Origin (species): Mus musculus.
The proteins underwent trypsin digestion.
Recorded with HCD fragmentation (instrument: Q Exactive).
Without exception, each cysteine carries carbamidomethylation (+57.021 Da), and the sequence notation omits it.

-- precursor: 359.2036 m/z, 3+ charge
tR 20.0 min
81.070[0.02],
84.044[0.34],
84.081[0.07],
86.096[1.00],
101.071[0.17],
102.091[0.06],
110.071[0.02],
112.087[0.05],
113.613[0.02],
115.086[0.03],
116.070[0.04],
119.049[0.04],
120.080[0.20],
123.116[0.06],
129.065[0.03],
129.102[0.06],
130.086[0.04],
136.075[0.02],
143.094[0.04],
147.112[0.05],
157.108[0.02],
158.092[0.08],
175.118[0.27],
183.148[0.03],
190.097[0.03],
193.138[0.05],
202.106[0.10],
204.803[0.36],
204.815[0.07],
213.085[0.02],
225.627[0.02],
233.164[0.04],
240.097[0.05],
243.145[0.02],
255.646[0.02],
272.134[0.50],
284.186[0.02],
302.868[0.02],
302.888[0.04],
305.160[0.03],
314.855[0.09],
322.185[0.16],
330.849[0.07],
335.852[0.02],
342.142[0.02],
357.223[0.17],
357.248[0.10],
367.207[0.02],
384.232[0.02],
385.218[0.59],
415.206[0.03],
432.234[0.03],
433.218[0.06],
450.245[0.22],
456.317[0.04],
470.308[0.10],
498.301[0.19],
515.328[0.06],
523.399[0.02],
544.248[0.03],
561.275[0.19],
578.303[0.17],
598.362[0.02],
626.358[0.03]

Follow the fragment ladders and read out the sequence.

The 3+ precursor ion, m/z 359.2036, has neutral mass 1074.589 Da.

y ions read from the C-terminal end; the starting point is water plus a proton (19.018):
y1 175.118: +156.100 = R
y2 322.185: +147.067 = F
y3 450.245: +128.060 = Q
y4 578.303: +128.058 = Q
Mass difference, last y ion to MH+: 497.29 = residues left unassigned

b ladder, read from the N-terminal end, beginning with a proton (1.007):
b2 272.134: +271.127 = possibly D + R (order not shown)
b3 385.218: +113.084 = L/I
b4 498.301: +113.083 = L/I
b5 626.358: +128.057 = Q
How far from the last b ion to MH+ minus water? 431.23 = residues left unassigned

What the steps support is <gap 271.127>LLQQFR; they leave the rest open. Read L as L or I.

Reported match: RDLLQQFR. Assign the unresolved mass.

The gap of 271.127 is RD, calculated 271.128.
The whole peptide comes to 1074.593 Da, against 1074.589 measured.

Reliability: 0.99
Labelled peaks:
84.044: imm. Q-NH3
86.096: imm. L/I
101.071: imm. Q
112.087: imm. R-NH3
120.080: imm. F
157.108: y1-H2O
158.092: y1-NH3
175.118: y1
225.627: y3²⁺
272.134: b2
305.160: y2-NH3
322.185: y2
357.223: a3
367.207: b3-H2O
385.218: b3
432.234: y3-H2O
433.218: y3-NH3
450.245: y3
470.308: a4
498.301: b4
561.275: y4-NH3
578.303: y4
598.362: a5
626.358: b5